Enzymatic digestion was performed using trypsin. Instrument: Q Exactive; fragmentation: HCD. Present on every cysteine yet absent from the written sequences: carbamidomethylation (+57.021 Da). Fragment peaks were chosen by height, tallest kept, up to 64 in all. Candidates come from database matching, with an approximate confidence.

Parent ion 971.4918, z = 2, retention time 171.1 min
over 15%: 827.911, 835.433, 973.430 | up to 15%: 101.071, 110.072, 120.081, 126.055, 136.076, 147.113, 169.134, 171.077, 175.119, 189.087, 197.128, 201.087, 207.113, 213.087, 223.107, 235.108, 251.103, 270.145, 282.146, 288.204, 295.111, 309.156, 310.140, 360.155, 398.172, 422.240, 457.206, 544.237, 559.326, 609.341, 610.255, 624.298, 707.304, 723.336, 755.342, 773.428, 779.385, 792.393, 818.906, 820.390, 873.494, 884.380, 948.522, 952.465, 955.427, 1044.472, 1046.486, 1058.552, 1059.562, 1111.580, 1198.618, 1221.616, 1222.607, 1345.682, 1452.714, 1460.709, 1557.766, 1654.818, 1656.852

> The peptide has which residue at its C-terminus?
R, arginine.

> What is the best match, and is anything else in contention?
TSVPPDFSYLPESSFIR (fairly confident, 90%)

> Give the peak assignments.
Imm-F	120.081
Imm-Y	136.076
internal-VP-CO	169.134
b2-H2O	171.077
y1	175.119
b2	189.087
internal-VP	197.128
internal-FS-CO	207.113
internal-PD	213.087
internal-SY-CO	223.107
internal-FS	235.108
internal-SY	251.103
b3-H2O	270.145
y2	288.204
internal-PPD	310.140
internal-PDF	360.155
internal-FSY	398.172
internal-PPDF	457.206
y5	609.341
internal-PDFSY	610.255
internal-PPDFSY	707.304
internal-PDFSYL	723.336
y13++	779.385
y14-H2O++	818.906
y14++	827.911
y7	835.433
y8	948.522
y9	1111.580
y10	1198.618
y11	1345.682
y12	1460.709
y13	1557.766
y14	1654.818

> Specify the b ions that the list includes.
b2.

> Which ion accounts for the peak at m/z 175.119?
m/z: 175.119 | Ion: y1 | Description: the last residue (R), charge 1+

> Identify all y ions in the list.
y1, y2, y5, y7, y8, y9, y10, y11, y12, y13 and y14.